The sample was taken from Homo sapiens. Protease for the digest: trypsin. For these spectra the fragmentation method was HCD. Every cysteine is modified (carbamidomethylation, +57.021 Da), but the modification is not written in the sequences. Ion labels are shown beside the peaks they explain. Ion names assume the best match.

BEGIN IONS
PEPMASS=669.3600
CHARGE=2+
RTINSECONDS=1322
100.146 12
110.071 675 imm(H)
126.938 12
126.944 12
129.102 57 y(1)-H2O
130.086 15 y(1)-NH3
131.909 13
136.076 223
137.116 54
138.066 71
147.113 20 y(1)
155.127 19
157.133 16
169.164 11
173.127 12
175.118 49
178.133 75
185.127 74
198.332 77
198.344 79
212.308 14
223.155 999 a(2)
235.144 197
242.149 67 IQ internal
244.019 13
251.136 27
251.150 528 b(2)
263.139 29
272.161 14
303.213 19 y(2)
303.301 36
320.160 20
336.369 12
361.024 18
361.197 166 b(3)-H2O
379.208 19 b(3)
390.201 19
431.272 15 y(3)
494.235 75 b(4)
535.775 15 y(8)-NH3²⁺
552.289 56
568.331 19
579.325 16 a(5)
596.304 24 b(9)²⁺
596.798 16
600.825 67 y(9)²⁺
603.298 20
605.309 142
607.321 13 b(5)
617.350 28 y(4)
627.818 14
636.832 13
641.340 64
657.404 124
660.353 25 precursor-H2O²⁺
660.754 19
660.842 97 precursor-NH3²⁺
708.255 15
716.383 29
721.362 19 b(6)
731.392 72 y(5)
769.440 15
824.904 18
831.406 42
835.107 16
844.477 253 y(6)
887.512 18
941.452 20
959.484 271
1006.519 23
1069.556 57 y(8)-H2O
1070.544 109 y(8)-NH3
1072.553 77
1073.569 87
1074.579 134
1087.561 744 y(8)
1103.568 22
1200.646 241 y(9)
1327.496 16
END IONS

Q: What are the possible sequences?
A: {"HIQDLNWQRK": "99%"}

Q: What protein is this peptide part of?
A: Pre-mRNA-splicing factor SPF27 (BCAS2, O75934), residues 159 to 168.

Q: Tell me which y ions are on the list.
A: y1, y2, y3, y4, y5, y6, y8 and y9.

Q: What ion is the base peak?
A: For m/z 223.155, the assignment is a(2): the first 2 residues (HI), charge 1+, minus CO.

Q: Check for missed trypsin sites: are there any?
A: 1 skipped, after R9.